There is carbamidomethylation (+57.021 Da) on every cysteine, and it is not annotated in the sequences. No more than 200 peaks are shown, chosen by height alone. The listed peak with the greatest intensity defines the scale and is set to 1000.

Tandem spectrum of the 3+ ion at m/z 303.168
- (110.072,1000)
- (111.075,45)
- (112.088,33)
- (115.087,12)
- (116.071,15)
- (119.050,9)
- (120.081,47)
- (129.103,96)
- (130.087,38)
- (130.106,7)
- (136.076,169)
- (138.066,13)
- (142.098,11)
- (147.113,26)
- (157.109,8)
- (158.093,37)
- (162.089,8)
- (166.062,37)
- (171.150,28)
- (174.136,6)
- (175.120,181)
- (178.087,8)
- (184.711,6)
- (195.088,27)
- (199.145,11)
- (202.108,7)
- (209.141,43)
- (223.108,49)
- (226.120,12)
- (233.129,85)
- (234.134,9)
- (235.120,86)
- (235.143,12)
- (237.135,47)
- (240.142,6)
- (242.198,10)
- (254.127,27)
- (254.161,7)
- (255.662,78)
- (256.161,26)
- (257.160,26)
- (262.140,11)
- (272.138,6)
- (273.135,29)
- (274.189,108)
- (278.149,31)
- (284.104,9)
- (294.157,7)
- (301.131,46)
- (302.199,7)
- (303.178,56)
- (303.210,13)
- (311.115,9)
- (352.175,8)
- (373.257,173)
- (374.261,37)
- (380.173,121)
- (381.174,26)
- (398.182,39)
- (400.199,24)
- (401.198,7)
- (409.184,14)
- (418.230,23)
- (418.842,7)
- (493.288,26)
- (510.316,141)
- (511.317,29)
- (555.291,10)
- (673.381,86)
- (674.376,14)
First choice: HPYHVVR
Estimated probability: 99%
Lower-ranked matches: none close
Matched intensity: 77% | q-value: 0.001 | From protein: 60S ribosomal protein L10 (NCU08964, Q7S7F0) | Taxon: Neurospora crassa | Observed mass: 906.482 Da | Specificity: one end was not made by the enzyme | Stretches of unproven order: H1-P2
Peak identities: 110.072 [H immonium] | 111.075 [H immonium iso1] | 112.088 [R-NH3 immonium] | 136.076 [Y immonium] | 157.109 [y1-H2O] | 158.093 [y1-NH3] | 171.150 [int(VV-CO)] | 175.120 [y1] | 199.145 [int(VV)] | 209.141 [int(HV-CO)] | 235.120 [b2] | 237.135 [int(HV)] | 255.662 [y4(2+)] | 256.161 [y4(2+) iso1] | 257.160 [y2-NH3] | 273.135 [int(YH-CO)] | 274.189 [y2] | 301.131 [int(YH)] | 373.257 [y3] | 374.261 [y3 iso1] | 380.173 [b3-H2O] | 381.174 [b3-H2O iso1] | 398.182 [b3] | 400.199 [int(YHV)] | 493.288 [y4-NH3] | 510.316 [y4] | 511.317 [y4 iso1] | 673.381 [y5]

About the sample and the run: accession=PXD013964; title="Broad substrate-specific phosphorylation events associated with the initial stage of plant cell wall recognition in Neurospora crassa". The sample derives from Neurospora crassa. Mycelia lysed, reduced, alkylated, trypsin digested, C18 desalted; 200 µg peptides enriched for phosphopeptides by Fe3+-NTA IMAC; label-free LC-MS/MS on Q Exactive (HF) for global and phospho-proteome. Sample conditions: strain: FGSC 2489; genotype: wild type; medium: Vogel's salts, pre-grown on 2% sucrose; treatment: cellobiose; dose: 0.5%; time: 2 minute. Digestion enzyme: trypsin.